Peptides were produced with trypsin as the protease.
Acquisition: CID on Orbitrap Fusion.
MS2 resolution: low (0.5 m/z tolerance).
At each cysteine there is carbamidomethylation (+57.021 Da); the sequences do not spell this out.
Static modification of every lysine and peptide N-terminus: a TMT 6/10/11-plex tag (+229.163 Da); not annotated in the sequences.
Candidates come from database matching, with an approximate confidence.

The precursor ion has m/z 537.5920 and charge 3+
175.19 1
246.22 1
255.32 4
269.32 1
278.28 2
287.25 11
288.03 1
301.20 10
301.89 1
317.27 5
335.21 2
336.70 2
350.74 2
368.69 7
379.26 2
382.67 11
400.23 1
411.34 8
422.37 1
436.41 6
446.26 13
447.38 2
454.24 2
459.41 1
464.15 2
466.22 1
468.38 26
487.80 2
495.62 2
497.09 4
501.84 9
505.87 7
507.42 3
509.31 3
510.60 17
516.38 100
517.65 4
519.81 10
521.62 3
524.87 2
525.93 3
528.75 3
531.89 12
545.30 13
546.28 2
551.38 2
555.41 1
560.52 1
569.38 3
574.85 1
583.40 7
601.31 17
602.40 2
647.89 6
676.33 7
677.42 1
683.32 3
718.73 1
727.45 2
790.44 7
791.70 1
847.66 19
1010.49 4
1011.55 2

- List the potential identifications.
  M(ox)SHYGNMVEAAR - 99%

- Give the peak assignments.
  b3++	301.20
y3	317.27
b4++	382.67
b5++	411.34
y4	446.26
y4 13C	447.38
b6++	468.38
y9++	505.87
b7-H2O++	524.87
p-H2O+++	531.89
y5	545.30
y5 13C	546.28
b3	601.31
b3 13C	602.40
b9++	647.89
y6	676.33
y6 13C	677.42
b10++	683.32
y7	790.44
y9	1010.49
y9 13C	1011.55